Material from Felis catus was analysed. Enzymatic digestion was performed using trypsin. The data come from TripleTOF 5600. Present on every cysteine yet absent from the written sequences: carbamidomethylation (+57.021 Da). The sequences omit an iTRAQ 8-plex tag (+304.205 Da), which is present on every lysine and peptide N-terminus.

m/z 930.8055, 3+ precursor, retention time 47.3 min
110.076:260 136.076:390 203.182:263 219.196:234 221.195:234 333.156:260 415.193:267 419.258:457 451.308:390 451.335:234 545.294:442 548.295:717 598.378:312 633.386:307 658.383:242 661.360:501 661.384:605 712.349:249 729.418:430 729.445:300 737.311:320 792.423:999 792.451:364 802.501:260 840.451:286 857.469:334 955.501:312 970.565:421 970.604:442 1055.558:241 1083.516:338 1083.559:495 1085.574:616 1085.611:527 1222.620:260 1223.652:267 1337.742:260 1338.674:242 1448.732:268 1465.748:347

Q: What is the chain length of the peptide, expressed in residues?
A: 20 amino acid residues.

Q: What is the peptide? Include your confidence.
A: NELMYQLEQDHDLQAILQER
Estimated confidence: 99%

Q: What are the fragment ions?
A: immonium Y (136.076); y3-NH3+ (415.193); b1+ (419.258); y4+ (545.294); b2+ (548.295); a3+ (633.386); y5+ (658.383); b3+ (661.384); y6+ (729.418); b4+ (792.423); y7-NH3+ (840.451); y7+ (857.469); b5+ (955.501); y8+ (970.565); b6+ (1083.559); y9+ (1085.611); y12-NH3+ (1448.732); y12+ (1465.748)

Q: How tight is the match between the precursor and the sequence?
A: Against the calculated m/z of 930.8060, the error is -0.5 ppm.

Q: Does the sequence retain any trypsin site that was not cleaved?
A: The peptide contains none.

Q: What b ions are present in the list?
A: b1, b2, b3, b4, b5 and b6.